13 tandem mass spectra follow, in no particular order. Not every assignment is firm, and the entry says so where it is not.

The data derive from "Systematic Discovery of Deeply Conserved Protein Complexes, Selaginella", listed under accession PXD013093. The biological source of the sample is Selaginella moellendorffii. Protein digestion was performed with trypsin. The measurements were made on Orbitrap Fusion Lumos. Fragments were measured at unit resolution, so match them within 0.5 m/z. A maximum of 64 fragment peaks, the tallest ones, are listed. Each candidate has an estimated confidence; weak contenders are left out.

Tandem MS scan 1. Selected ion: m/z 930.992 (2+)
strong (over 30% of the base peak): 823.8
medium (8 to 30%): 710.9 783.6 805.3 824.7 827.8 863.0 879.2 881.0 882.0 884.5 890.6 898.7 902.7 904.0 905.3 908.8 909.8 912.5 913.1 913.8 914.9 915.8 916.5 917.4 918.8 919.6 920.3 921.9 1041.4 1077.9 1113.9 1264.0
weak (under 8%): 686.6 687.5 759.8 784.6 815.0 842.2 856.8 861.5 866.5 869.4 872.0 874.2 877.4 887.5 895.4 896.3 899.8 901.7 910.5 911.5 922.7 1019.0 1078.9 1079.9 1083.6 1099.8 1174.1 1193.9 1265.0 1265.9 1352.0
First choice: LTPEGVADYSPALSPSKK isolated at M+1
Estimated probability: 45%
Peaks accounted for: 827.8 -> y8 | 1077.9 -> y10 | 1264.0 -> y12 | 823.8 -> y16++ | 783.6 -> b8 | 921.9 -> p-H2O++ | 1078.9 -> y10 isotope | 1265.0 -> y12 isotope

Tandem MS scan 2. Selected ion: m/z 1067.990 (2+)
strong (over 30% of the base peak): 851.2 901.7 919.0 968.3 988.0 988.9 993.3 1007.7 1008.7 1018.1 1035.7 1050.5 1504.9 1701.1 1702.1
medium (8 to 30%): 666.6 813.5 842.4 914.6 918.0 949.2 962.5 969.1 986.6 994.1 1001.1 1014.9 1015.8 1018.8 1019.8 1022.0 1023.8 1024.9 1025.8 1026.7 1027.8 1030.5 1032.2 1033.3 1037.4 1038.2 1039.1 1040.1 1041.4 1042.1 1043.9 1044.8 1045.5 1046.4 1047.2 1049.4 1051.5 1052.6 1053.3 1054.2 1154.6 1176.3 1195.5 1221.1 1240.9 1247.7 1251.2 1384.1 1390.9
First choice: YGLTPVNW[Dioxidation]EETFNNFGSK
Estimated probability: 90%
Modifications: dioxidation on W8 | Bond coverage: 8 of 17
Peaks accounted for: 666.6 -> y6 | 813.5 -> y7 | 914.6 -> y8 | 1043.9 -> y9 | 1390.9 -> y11 | 1504.9 -> y12 | 1701.1 -> y14 | 851.2 -> y14++ | 901.7 -> y15++ | 1025.8 -> y9-H2O | 1026.7 -> y9-H2O isotope | 1044.8 -> y9 isotope | 1702.1 -> y14 isotope

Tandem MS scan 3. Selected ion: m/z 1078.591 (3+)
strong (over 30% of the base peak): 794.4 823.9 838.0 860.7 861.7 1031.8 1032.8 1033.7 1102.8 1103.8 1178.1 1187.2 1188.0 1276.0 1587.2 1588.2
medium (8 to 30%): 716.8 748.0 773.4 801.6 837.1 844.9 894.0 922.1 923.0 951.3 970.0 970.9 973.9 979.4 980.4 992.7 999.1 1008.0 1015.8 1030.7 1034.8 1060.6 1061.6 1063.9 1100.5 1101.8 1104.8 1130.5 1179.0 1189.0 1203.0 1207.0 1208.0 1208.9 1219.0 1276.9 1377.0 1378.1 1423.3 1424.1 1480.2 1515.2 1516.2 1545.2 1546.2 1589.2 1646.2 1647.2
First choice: AFRPDGVILFSDILTPLTGMN[Deamidated]IPFDILAGK isolated at M+1
Estimated probability: 75%
Peaks accounted for: 860.7 -> y8 | 973.9 -> y9 | 794.4 -> y15++ | 1015.8 -> y19++ | 970.0 -> b9 | 716.8 -> b13++ | 1545.2 -> b14 | 773.4 -> b14++ | 1646.2 -> b15 | 823.9 -> b15++ | 979.4 -> b18++ | 1008.0 -> b19++ | 1187.2 -> b22++ | 1480.2 -> b27++ | 1203.0 -> y11-NH3 | 861.7 -> y8 isotope | 1546.2 -> b14 isotope | 1647.2 -> b15 isotope

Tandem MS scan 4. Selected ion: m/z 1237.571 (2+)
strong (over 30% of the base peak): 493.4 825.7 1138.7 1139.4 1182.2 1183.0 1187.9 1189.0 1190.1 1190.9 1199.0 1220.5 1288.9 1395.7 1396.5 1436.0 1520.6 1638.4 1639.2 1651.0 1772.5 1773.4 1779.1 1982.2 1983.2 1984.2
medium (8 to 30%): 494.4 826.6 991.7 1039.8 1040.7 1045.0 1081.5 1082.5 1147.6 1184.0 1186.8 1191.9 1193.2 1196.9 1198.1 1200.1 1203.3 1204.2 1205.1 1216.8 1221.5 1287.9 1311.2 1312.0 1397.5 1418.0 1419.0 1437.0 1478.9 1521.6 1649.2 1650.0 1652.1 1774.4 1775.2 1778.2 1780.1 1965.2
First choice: LDATANDIEDETFDVQGFPTLY
Estimated probability: 40%
Peaks accounted for: 493.4 -> y4 | 825.7 -> y7 | 1039.8 -> y9 | 1186.8 -> y10 | 1287.9 -> y11 | 1187.9 -> b11 | 1288.9 -> b12 | 1436.0 -> b13 | 1650.0 -> b15 | 1778.2 -> b16 | 1982.2 -> b18 | 1418.0 -> b13-H2O | 1419.0 -> b13-NH3 | 1965.2 -> b18-NH3 | 494.4 -> y4 isotope | 826.6 -> y7 isotope | 1189.0 -> b11 isotope | 1437.0 -> b13 isotope | 1983.2 -> b18 isotope

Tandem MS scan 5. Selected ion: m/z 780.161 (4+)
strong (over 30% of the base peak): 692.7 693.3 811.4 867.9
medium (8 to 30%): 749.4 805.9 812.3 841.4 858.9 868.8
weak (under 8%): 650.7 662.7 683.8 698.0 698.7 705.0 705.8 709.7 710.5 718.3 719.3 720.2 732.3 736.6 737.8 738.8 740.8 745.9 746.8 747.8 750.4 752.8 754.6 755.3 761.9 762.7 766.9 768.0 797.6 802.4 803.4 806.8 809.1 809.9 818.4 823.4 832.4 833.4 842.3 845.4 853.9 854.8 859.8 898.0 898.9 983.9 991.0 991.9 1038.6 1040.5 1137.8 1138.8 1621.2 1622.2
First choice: GHSVEIGADTAVWIALLPPGTPEEPLPHGR isolated at M+1
Estimated probability: 85%
Modifications: none | Bond coverage: 5 of 29
Peaks accounted for: 692.7 -> y13++ | 749.4 -> y14++ | 805.9 -> y15++ | 841.4 -> y16++ | 991.0 -> y18++ | 754.6 -> b15++ | 811.4 -> b16++ | 867.9 -> b17++ | 858.9 -> b17-H2O++ or b17-NH3++

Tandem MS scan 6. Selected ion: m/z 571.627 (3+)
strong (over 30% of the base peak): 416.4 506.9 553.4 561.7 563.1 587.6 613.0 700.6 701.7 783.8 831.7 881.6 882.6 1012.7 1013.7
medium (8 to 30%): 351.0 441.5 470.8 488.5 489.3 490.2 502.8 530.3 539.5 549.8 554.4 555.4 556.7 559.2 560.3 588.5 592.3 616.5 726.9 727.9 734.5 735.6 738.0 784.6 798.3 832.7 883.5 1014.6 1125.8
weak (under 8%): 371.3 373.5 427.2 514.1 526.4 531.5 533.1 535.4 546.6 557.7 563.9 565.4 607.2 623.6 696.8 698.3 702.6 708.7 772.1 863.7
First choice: VGEDEFGFMLVDILK isolated at M+1
Estimated probability: 99%
Modifications: none | Bond coverage: 9 of 14
Peaks accounted for: 373.5 -> y3 | 488.5 -> y4 | 587.6 -> y5 | 700.6 -> y6 | 351.0 -> y6++ | 831.7 -> y7 | 416.4 -> y7++ | 490.2 -> y8++ | 592.3 -> y10++ | 530.3 -> b5 | 734.5 -> b7 | 881.6 -> b8 | 441.5 -> b8++ | 1012.7 -> b9 | 506.9 -> b9++ | 1125.8 -> b10 | 613.0 -> b11++ | 726.9 -> b13++ | 783.8 -> b14++ | 565.4 -> p-H2O+++ | 531.5 -> b5 isotope | 588.5 -> y5 isotope | 701.7 -> y6 isotope | 735.6 -> b7 isotope | 832.7 -> y7 isotope | 882.6 -> b8 isotope | 1013.7 -> b9 isotope

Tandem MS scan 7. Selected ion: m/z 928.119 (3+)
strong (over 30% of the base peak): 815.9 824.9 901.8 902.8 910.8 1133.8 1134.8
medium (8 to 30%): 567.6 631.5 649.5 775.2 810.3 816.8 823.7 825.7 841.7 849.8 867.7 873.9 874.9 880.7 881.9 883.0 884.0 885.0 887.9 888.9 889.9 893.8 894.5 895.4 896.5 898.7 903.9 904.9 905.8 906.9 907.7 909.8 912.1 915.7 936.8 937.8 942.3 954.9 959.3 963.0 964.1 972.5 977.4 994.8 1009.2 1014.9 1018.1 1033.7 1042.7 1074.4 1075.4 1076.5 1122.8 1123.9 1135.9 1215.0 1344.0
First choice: unknown

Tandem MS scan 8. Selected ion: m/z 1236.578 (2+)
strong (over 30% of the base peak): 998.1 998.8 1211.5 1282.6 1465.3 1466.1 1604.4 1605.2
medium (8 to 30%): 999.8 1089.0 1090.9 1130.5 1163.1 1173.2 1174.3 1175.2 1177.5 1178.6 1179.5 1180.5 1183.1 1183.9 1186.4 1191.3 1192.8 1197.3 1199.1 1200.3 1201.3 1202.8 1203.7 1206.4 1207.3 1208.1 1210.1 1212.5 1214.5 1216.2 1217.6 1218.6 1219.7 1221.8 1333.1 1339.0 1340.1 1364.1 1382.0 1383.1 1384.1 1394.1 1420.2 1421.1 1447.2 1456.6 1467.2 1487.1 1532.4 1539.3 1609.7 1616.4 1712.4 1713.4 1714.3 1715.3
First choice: unassigned

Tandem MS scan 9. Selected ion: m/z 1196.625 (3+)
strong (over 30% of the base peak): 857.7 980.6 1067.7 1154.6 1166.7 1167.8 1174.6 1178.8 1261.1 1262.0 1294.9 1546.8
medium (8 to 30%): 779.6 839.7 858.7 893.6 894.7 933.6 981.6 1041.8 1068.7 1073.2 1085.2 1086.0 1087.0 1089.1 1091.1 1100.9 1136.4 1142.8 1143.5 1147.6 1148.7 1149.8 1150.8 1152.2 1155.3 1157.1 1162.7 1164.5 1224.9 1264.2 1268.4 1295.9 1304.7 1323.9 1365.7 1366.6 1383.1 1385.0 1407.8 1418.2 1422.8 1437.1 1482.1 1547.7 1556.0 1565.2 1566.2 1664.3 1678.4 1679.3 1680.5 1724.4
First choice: IQGIGAGFIPSILDVEILDEVIQVSSNDSVEMAK isolated at M+1
Estimated probability: 65%
Peaks accounted for: 779.6 -> y7 | 893.6 -> y8 | 980.6 -> y9 | 1067.7 -> y10 | 1166.7 -> y11 | 1294.9 -> y12 | 1407.8 -> y13 | 857.7 -> b9 | 1041.8 -> b11 | 1154.6 -> b12 | 1383.1 -> b14 | 1482.1 -> b15 | 1091.1 -> b21++ | 1261.1 -> b24++ | 1304.7 -> b25++ | 1148.7 -> y11-H2O | 839.7 -> b9-H2O | 858.7 -> b9 isotope | 981.6 -> y9 isotope | 1068.7 -> y10 isotope | 1149.8 -> y11-H2O isotope | 1167.8 -> y11 isotope | 1295.9 -> y12 isotope

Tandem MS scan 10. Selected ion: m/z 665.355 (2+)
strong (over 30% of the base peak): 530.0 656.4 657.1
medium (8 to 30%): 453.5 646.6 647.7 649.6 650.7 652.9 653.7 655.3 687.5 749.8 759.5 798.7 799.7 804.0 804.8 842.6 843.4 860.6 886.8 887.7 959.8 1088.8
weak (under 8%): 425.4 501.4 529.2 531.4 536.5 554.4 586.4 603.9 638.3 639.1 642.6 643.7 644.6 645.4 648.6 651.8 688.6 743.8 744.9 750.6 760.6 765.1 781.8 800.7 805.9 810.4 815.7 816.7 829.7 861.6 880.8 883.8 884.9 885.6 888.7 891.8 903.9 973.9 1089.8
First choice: QLEVTIN[Deamidated]GIGER
Estimated probability: 95%
Modifications: deamidation on N7 | Bond coverage: 6 of 11
Peaks accounted for: 531.4 -> y5 | 646.6 -> y6 | 759.5 -> y7 | 860.6 -> y8 | 959.8 -> y9 | 1088.8 -> y10 | 453.5 -> b4-NH3 | 554.4 -> b5-NH3 | 656.4 -> p-H2O++ | 760.6 -> y7 isotope | 861.6 -> y8 isotope | 1089.8 -> y10 isotope

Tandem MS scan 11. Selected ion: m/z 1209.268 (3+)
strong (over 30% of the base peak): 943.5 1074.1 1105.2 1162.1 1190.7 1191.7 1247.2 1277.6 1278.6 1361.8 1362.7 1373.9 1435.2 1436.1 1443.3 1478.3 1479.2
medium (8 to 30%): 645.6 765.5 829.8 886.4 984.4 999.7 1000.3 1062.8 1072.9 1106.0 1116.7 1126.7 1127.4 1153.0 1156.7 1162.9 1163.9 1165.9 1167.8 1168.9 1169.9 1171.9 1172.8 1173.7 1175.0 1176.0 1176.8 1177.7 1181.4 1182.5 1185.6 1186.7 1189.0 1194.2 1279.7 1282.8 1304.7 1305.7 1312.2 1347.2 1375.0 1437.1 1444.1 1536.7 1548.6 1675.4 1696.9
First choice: IYDYDAYNDLGNPLLNLQ[Deamidated]RPTLGGSTDLPYPR
Estimated probability: 70%
Runners-up: IYDYDAYNDLGNPLLN[Deamidated]LQRPTLGGSTDLPYPR - 25%
Too few site-determining ions to place the modification firmly.
Protein: Lipoxygenase (LOX11, D8R2L3) | Taxon: Selaginella moellendorffii
Peaks accounted for, taking the likeliest candidate: 645.6 -> y5 | 1373.9 -> y13 | 765.5 -> y14++ | 943.5 -> y17++ | 1105.2 -> y20++ | 1162.1 -> y21++ | 1190.7 -> y22++ | 1247.2 -> y23++ | 1304.7 -> y24++ | 1361.8 -> y25++ | 1443.3 -> y26++ | 1479.2 -> y27++ | 1536.7 -> y28++ | 1675.4 -> y30++ | 1171.9 -> y31+++ | 984.4 -> b17++ | 1127.4 -> b19++ | 1282.8 -> b22++ | 886.4 -> b7-H2O or y16++ | 1000.3 -> y18++ or b8-H2O | 1375.0 -> y13 isotope

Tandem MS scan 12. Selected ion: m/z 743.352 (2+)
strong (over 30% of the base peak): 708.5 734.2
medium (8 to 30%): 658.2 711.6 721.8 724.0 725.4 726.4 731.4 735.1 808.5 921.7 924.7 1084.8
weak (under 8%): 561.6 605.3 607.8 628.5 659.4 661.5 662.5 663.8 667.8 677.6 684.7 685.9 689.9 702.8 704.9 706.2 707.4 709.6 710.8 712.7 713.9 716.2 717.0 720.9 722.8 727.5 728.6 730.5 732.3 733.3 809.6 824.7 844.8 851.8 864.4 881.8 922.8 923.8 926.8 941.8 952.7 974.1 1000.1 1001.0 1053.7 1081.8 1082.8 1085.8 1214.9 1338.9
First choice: GTLEYLM[Oxidation]QEQEK isolated at M+1
Estimated probability: 99%
Modifications: oxidation on M7 | Bond coverage: 7 of 11
Peaks accounted for: 661.5 -> y5 | 808.5 -> y6 | 921.7 -> y7 | 1084.8 -> y8 | 677.6 -> b6 | 824.7 -> b7 | 952.7 -> b8 | 1081.8 -> b9 | 1338.9 -> b11 | 924.7 -> a8 | 734.2 -> p-H2O++ | 809.6 -> y6 isotope | 922.8 -> y7 isotope | 1082.8 -> b9 isotope | 1085.8 -> y8 isotope

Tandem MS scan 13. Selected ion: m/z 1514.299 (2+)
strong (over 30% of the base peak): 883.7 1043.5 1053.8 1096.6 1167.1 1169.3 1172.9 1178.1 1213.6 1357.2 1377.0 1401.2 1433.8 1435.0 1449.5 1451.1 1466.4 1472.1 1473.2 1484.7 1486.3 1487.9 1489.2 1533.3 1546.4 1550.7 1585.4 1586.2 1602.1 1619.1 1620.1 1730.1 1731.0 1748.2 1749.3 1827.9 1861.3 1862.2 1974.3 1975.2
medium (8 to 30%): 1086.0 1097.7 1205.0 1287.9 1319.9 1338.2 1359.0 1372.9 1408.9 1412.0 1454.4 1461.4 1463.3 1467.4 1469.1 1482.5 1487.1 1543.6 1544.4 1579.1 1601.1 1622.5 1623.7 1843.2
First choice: LLFEVAPLGLLIENAGGFSSDGHQSVLDK isolated at M+1
Estimated probability: 80%
Runners-up: LLFEVAPLGLLIEN[Deamidated]AGGFSSDGHQSVLDK - 10%
A deamidated peptide is hard to tell from a heavier isotope of the unmodified one.
Protein: Sedoheptulose-1,7-bisphosphatase, chloroplastic (SELMODRAFT_105333, D8RQS9) | Taxon: Selaginella moellendorffii
Peaks accounted for, taking the likeliest candidate: 1086.0 -> y10 | 1172.9 -> y11 | 1319.9 -> y12 | 1377.0 -> y13 | 1433.8 -> y14 | 1619.1 -> y16 | 1748.2 -> y17 | 1861.3 -> y18 | 1974.3 -> y19 | 1178.1 -> y23++ | 1401.2 -> y27++ | 1053.8 -> b10 | 1167.1 -> b11 | 1408.9 -> b13 | 1359.0 -> y13-H2O | 1601.1 -> y16-H2O | 1843.2 -> y18-H2O | 883.7 -> y8 or b8 | 1435.0 -> y14 isotope | 1620.1 -> y16 isotope | 1749.3 -> y17 isotope | 1862.2 -> y18 isotope | 1975.2 -> y19 isotope